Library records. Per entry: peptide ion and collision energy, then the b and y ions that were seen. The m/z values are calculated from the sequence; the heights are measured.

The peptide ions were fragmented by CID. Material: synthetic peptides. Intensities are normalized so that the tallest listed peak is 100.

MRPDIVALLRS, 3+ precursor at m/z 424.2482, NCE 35
244.663	9	y4++
262.151	12	y2+
280.182	25	y5++
288.149	2	b2+
307.160	3	b5++
329.716	13	y6++
356.694	72	b6++
375.235	59	y3+
385.202	2	b3+
386.258	3	y7++
392.213	54	b7++
448.755	100	b8++
488.319	42	y4+
492.298	4	y9++
500.229	2	b4+
505.297	23	b9++
559.356	63	y5+
570.348	2	y10++
583.347	49	b10++
613.313	26	b5+
658.425	2	y6+
712.381	21	b6+
783.418	6	b7+

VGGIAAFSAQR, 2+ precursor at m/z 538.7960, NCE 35
157.097	1	b2+
175.119	2	y1+
214.119	9	b3+
303.178	6	y2+
327.203	16	b4+
374.215	13	y3+
375.698	2	y7++
398.240	16	b5+
432.240	3	y8++
461.247	40	y4+
469.277	26	b6+
489.262	7	y10++
608.315	66	y5+
616.345	17	b7+
679.352	58	y6+
703.377	5	b8+
750.389	100	y7+
774.414	4	b9+
863.473	3	y8+
902.473	5	b10+
920.495	4	y9+
977.516	3	y10+

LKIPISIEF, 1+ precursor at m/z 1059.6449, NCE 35
355.270	2	b3+
452.323	5	b4+
495.245	3	y4+
565.407	8	b5+
652.439	15	b6+
705.382	100	y6+
765.523	42	b7+
818.466	17	y7+
894.566	45	b8+

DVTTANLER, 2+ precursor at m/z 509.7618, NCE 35
175.119	3	y1+
215.103	22	b2+
304.162	8	y2+
316.150	13	b3+
402.714	38	y7++
417.246	9	y3+
452.248	3	y8++
488.235	11	b5+
531.289	24	y4+
602.326	26	y5+
703.373	29	y6+
715.362	5	b7+
804.421	100	y7+
844.405	5	b8+